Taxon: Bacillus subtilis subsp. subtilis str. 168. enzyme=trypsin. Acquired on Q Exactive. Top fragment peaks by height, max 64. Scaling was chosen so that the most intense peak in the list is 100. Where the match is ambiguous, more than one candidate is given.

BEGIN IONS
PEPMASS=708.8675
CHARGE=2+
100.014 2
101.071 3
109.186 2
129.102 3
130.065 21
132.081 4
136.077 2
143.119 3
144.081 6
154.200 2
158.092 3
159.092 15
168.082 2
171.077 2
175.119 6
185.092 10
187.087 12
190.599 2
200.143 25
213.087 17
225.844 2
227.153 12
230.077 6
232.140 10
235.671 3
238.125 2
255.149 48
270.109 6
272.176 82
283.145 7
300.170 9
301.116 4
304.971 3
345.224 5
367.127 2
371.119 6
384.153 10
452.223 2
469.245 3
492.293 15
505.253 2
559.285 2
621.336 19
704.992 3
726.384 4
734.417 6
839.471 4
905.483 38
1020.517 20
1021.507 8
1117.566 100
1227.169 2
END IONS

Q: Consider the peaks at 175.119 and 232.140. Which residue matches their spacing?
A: The residue mass of glycine (G) is 57.021, which matches the gap of 57.021.

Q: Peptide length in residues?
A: Its length is 12 residues.

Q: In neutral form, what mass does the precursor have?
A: By the relation M = (m/z − 1.00728) × 2, M is 1415.720 Da.

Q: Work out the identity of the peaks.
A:
* 175.119 = y1 +R
* 232.140 = y2 +G
* 345.224 = y3 +L
* 492.293 = y4 +F
* 621.336 = y5 +E
* 734.417 = y6 +I
* 905.483 = y8 +GN
* 1020.517 = y9 +D
* 1117.566 = y10 +P
* 559.285 = y10++
* 300.170 = b2 +WL
* 158.092 = y1-NH3
* 272.176 = a2
* 185.092 = internal PD-CO
* 213.087 = internal PD
* 270.109 = internal PDG
* 384.153 = internal PDGN
* 159.092 = W immonium

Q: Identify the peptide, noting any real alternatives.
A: WLPDGNIEFLGR
Assignment confidence: high
Also possible: WLPDGNIEFIGR (very low)
Mass alone cannot separate the I and L versions.

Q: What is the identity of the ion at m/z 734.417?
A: m/z 734.417 is assigned as y6, that is, the last 6 residues (IEFLGR), charge 1+.

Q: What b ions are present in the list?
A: b2.

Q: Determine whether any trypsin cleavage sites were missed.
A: Missed cleavages: none.

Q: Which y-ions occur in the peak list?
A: y1, y2, y3, y4, y5, y6, y8, y9 and y10.